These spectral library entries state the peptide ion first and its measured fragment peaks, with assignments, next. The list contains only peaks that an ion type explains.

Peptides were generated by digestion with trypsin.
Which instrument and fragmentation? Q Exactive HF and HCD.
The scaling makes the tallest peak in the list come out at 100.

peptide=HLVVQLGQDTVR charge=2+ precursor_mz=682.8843
110.072  33 [imm H]
175.119  9 [y(1)]
186.087  6 [internal GQ]
223.155  62 [a(2)]
244.092  4 [internal QD]
251.150  100 [b(2)]
332.208  30 [b(3)-H2O]
350.219  33 [b(3)]
375.236  12 [y(3)]
449.288  10 [b(4)]
577.347  8 [b(5)]
673.883  8 [precursor-H2O 2+]
675.342  19 [y(6)]
690.425  7 [b(6)]
788.426  15 [y(7)]
916.485  23 [y(8)]
1015.552  41 [y(9)]
1114.622  75 [y(10)]
1227.705  18 [y(11)]
How sure: secure, 99%

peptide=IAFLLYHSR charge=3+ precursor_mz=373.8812
120.081  100 [imm F]
136.076  38 [imm Y]
157.134  30 [a(2)]
175.120  15 [y(1)]
185.129  15 [b(2)]
191.118  41 [internal AF-CO]
219.113  42 [internal AF]
233.165  58 [internal FL-CO]
261.160  16 [internal FL]
262.152  11 [y(2)]
332.196  15 [b(3)]
338.184  12 [y(5) 2+]
399.211  49 [y(3)]
562.274  83 [y(4)]
675.360  98 [y(5)]
788.440  41 [y(6)]
How sure: secure, 99%

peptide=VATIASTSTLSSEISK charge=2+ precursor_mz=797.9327
129.102  11 [y(1)-H2O]
143.119  14 [a(2)]
147.114  11 [y(1)]
171.113  16 [b(2)]
187.144  98 [internal TI-CO]
215.139  47 [internal TI]
234.145  17 [y(2)]
254.150  44 [b(3)-H2O]
272.159  71 [b(3)]
347.230  11 [y(3)]
357.210  15 [internal ATIA]
367.232  30 [b(4)-H2O]
438.275  14 [b(5)-H2O]
456.281  13 [b(5)]
525.302  12 [b(6)-H2O]
650.337  38 [y(6)]
864.465  15 [y(8)]
951.497  38 [y(9)]
1052.548  48 [y(10)]
1139.577  100 [y(11)]
1210.609  100 [y(12)]
How sure: secure, 99%

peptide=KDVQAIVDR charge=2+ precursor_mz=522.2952
101.071  20 [imm Q]
175.119  100 [y(1)]
226.119  18 [b(2)-H2O]
290.146  29 [y(2)]
502.298  22 [y(4)]
513.776  23 [precursor-NH3 2+]
573.334  31 [y(5)]
701.399  35 [y(6)]
800.466  30 [y(7)]
915.493  50 [y(8)]
How sure: secure, 99%